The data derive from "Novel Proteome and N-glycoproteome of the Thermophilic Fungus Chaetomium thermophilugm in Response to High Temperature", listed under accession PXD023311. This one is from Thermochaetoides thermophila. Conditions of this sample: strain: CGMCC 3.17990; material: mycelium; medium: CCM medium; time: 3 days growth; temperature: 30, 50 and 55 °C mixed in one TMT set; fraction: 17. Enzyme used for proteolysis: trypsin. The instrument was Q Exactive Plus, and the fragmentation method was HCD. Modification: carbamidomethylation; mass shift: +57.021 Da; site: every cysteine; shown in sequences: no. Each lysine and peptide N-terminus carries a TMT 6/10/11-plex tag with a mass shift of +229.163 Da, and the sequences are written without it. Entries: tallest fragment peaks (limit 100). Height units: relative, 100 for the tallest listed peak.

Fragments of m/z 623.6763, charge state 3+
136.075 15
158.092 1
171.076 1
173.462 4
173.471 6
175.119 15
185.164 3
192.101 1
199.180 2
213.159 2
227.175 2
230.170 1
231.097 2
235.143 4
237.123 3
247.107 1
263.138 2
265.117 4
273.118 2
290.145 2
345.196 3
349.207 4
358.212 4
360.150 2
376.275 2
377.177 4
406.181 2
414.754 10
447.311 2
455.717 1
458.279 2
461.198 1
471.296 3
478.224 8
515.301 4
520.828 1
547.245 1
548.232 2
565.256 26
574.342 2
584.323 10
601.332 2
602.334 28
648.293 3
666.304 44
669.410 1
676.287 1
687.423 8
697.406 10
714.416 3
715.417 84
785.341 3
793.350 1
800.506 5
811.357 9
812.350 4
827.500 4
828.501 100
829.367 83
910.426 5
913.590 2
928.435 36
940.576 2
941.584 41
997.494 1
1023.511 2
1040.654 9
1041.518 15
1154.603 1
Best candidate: DLGSLLLVYTSTSDR
Assignment confidence: confident
Alternatives: none
PTMs: only the fixed ones | Elemental formula: C79[13C]4H138N19[15N]O28 | Calculated mass: 1868.0094 Da | Precursor error: -1.2 ppm | Measured neutral mass: 1868.007 Da
Fragment ions: 136.075 is immonium Y; 158.092 is y1-17; 175.119 is y1; 185.164 is int. LV-28; 199.180 is int. LL-28; 213.159 is int. LV; 227.175 is int. LL; 230.170 is whole tag; 235.143 is int. VY-28; 237.123 is int. YT-28; 247.107 is int. YT-18; 263.138 is int. VY; 265.117 is int. YT; 273.118 is y2-17; 290.145 is y2; 345.196 is b1; 360.150 is y3-17; 377.177 is y3; 406.181 is y7-18^2; 455.717 is y8-18^2; 458.279 is b2; 461.198 is y4-17; 478.224 is y4; 515.301 is b3; 547.245 is y5-18; 548.232 is y5-17; 565.256 is y5; 574.342 is a4; 584.323 is b4-18; 602.334 is b4; 648.293 is y6-18; 666.304 is y6; 687.423 is a5; 697.406 is b5-18; 715.417 is b5; 800.506 is a6; 811.357 is y7-18; 828.501 is b6; 829.367 is y7; 910.426 is y8-18; 913.590 is a7; 928.435 is y8; 941.584 is b7; 1023.511 is y9-18; 1040.654 is b8; 1041.518 is y9; 1154.603 is y10